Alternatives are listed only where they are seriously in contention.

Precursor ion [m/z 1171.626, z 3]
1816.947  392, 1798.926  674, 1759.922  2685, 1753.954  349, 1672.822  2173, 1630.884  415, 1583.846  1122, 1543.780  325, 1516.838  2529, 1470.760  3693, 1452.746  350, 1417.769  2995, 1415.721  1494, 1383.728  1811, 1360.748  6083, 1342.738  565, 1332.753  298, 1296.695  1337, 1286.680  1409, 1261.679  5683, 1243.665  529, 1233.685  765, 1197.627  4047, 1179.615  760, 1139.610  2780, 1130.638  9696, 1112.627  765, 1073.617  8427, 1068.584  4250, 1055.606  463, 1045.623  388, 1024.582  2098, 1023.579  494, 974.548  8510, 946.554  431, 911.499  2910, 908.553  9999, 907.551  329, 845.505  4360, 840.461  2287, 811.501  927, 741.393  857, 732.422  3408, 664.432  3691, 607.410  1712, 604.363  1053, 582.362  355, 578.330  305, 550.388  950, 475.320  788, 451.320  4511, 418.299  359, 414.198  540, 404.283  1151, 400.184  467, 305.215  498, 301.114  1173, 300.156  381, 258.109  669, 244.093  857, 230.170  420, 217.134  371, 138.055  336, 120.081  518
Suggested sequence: [TMTpro]-VAEQLEVGMVGVNEGLISSVEC[Carbamidomethyl]PFGGVK[TMTpro]
Match probability: 99%
Runners-up: none
PTMs: a TMTpro tag on the N-terminus, carbamidomethylation on C22 and a TMTpro tag on K28 | Elemental formula: C142[13C]14H256N34[15N]4O48S2 | Calculated monoisotopic mass: 3511.8552 Da | Share of listed intensity explained: 87% | Cleavages seen: 27 of 27 | From protein: Succinate-semialdehyde dehydrogenase, mitochondrial (Aldh5a1, P51650) | Position in protein: 469-496 | Neutral mass: 3511.856 Da
Annotated peaks:
- 908.553: y6
- 1130.638: b8
- 974.548: b6
- 1073.617: b7
- 1360.748: b10
- 1261.679: b9
- 451.320: y1
- 845.505: b5
- 1068.584: y7
- 1197.627: y8
- 1470.760: y11
- 664.432: y4
- 732.422: b4
- 1417.769: b11
- 1759.922: b14
- 1516.838: b12
- 840.461: y13-NH3²⁺
- 1383.728: y10
- 607.410: y3
- 1296.695: y9
- 301.114: NEG internal
- 404.283: b1
- 1583.846: y12
- 604.363: b3
- 550.388: y2
- 811.501: y5
- 244.093: NE internal
- 475.320: b2
- 1112.627: b8-H2O
- 1233.685: a9
- 1179.615: y8-H2O
- 1798.926: b15-H2O
- 258.109: EQ internal
- 1342.738: b10-H2O
- 414.198: NEGL internal
- 1243.665: b9-H2O
- 120.081: immonium F
- 305.215: whole tag
- 400.184: GVNE internal
- 1055.606: b7-H2O
- 946.554: a6
- 1630.884: b13
- 1816.947: b15
- 1045.623: a7
- 300.156: EGL internal
- 1452.746: y11-H2O
- 1753.954: y14
- 1332.753: a10

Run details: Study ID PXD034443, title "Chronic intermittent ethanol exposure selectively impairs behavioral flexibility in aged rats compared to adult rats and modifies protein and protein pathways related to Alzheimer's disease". Species sampled: Rattus norvegicus. Recorded for this sample: material: hippocampus; time: young adult (8 weeks old at start); tmt mix: ethanol gavage and water gavage rats; fraction: 2. The peptides come from proteins digested with trypsin. Instrument for these spectra: Q Exactive HF.